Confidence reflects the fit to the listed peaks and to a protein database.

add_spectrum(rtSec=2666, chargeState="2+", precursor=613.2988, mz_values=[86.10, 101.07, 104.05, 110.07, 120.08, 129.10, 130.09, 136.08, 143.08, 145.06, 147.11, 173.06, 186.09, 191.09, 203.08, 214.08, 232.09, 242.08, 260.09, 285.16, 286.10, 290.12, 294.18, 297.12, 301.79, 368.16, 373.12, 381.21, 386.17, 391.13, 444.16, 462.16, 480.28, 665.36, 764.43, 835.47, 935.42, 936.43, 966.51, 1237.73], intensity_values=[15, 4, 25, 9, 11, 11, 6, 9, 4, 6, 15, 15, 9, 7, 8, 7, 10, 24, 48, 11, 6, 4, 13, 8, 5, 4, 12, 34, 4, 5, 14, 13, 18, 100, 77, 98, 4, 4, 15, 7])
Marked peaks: y6+ at 665.36; y8+ at 835.47; y7+ at 764.43; b3+ at 260.09; y3+ at 381.21; imm. M at 104.05; b3-H2O+ at 242.08; y4+ at 480.28; y9+ at 966.51; y1+ at 147.11; b2+ at 173.06; b5-H2O+ at 444.16; b5+ at 462.16; y2+ at 294.18; b4-H2O+ at 373.12; y1-H2O+ at 129.10; int. VGQ at 285.16; imm. F at 120.08; a3+ at 232.09; int. GQ at 186.09; int. MA at 203.08; y1-NH3+ at 130.09; a2+ at 145.06; b4+ at 391.13; int. SMA at 290.12; imm. Q at 101.07
Sequences that fit:
1) DGSMAVGQVSFK (99%)
Modified residues: none
Formula: C52H84N14O18S
Calculated monoisotopic mass: 1224.5809 Da
Intensity explained: 87%
Bonds covered: 9 of 11
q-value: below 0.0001
Protein match: NFACT RNA-binding domain-containing protein (SMACR_06741, A0A8S8ZR80)
Organism: Sordaria macrospora

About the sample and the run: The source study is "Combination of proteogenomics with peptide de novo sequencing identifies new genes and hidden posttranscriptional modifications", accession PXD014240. Species of origin: Sordaria macrospora. Sample details: strain: R19027 (wild type); genotype: wild type; genome: PRJNA391581; material: mycelium; time: 7 days; medium: BMM liquid medium; method: trypsin digestion, pH 8. Peptides were produced with trypsin as the protease.